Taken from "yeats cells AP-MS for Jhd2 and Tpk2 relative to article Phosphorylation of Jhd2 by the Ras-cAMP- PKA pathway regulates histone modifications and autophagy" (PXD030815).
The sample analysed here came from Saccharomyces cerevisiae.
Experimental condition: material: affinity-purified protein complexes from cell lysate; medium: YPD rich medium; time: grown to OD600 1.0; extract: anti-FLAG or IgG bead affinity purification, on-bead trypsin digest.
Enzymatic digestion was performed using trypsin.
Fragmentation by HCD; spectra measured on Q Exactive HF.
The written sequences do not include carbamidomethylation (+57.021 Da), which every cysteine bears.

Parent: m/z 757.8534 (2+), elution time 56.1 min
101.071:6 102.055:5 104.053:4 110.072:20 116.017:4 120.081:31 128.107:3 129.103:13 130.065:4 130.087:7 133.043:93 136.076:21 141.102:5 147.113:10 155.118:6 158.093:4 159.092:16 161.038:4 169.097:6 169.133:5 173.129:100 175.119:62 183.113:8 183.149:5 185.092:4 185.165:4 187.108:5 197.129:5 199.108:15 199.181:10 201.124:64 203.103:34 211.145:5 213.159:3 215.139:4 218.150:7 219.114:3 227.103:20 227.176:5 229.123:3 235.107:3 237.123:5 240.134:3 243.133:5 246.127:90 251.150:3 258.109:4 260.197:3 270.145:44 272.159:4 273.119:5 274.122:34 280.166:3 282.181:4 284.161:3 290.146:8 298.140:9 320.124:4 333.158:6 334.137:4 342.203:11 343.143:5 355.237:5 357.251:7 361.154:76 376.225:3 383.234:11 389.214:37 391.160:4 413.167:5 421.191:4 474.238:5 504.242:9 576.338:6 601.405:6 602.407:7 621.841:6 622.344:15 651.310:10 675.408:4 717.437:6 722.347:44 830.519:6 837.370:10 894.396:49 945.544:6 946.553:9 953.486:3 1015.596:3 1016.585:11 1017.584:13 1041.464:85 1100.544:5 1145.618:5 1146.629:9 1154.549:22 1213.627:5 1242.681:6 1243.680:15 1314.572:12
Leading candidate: SICIFGDAFDVDR
Certainty: 0.99
Alternative assignments: n/a
Modified residues: only the fixed ones | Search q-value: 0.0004 | Taxon: Saccharomyces cerevisiae | Specificity: one end was not made by the enzyme | Order taken from the database: S1-I2
Matched peaks: 175.12 = y1 | 290.15 = y2 | 389.21 = y3 | 504.24 = y4 | 651.31 = y5 | 722.35 = y6 | 837.37 = y7 | 894.40 = y8 | 1041.46 = y9 | 1154.55 = y10 | 1314.57 = y11 | 201.12 = b2 | 361.15 = b3 | 474.24 = b4 | 158.09 = y1-17 | 273.12 = y2-17 | 183.11 = b2-18 | 343.14 = b3-18 | 173.13 = a2 | 333.16 = a3 | 219.11 = internal-AF | 246.13 = internal-IC-28 | 274.12 = internal-IC | 320.12 = internal-FGD | 391.16 = internal-FGDA | 421.19 = internal-CIF | 120.08 = imm. F | 133.04 = imm. C(cam)